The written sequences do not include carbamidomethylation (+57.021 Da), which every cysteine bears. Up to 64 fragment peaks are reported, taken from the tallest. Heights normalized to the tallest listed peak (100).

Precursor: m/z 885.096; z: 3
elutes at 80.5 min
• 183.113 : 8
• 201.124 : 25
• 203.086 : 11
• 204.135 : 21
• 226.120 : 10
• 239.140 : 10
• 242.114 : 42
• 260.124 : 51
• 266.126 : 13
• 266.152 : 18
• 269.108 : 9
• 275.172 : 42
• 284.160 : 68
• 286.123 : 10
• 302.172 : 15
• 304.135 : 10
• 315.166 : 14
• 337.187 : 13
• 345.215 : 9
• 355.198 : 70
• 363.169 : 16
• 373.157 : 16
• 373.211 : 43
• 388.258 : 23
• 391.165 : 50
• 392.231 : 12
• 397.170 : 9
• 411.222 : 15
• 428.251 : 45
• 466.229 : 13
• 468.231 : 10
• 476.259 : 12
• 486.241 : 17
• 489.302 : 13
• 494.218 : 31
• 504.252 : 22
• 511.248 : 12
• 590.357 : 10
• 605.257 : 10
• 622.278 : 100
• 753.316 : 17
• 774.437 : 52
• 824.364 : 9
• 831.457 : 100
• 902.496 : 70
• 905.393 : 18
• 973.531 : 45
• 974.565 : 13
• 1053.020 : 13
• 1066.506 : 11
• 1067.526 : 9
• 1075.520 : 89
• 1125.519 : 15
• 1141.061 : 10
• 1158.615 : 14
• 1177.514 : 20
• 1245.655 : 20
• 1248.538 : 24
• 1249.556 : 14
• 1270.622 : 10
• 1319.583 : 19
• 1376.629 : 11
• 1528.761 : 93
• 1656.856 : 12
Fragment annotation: y2 204.135, y3 275.172, y4 388.258, y5 489.302, y6 590.357, y8 774.437, y9 831.457, y10 902.496, y11 973.531, y13 1158.615, y14 1245.655, y17 1528.761, y23++ 1075.520, b2 201.124, b3 302.172, b4 373.211, b5 504.252, b11 1125.519, y23-H2O++ 1066.506, b2-H2O 183.113, b3-H2O 284.160, b4-H2O 355.198, b5-H2O 486.241, a4 345.215, internal AM 203.086, internal QP 226.120, internal GPS 242.114, internal STA 260.124, internal HQ 266.126, internal MH 269.108, internal MPG 286.123, internal TAM 304.135, internal STAM 391.165, internal MHQP 494.218, internal PGAMHQ 622.278
Matches: {"ISTAMPGAMHQPGESGQAAGPSTTIAGK": 0.99}
Formula: C110H181N33O39S2 | Bond coverage: 16 of 27 | Source protein: Mitochondrial small ribosomal subunit Rsm22 (LtaPh_2403200, A0A640KIN5) | Protein positions: 48-75 | Specificity: one end was not made by the enzyme | Order not shown by the fragments: I1-S2, P6-Q11, P12-E14, G16-Q17, P21-S22, G27-K28

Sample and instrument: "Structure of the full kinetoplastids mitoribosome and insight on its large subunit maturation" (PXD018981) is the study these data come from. Species in the dataset: Leishmania tarentolae and Trypanosoma cruzi cruzi. The sample was digested using trypsin. MS/MS on Q Exactive, fragmentation by HCD.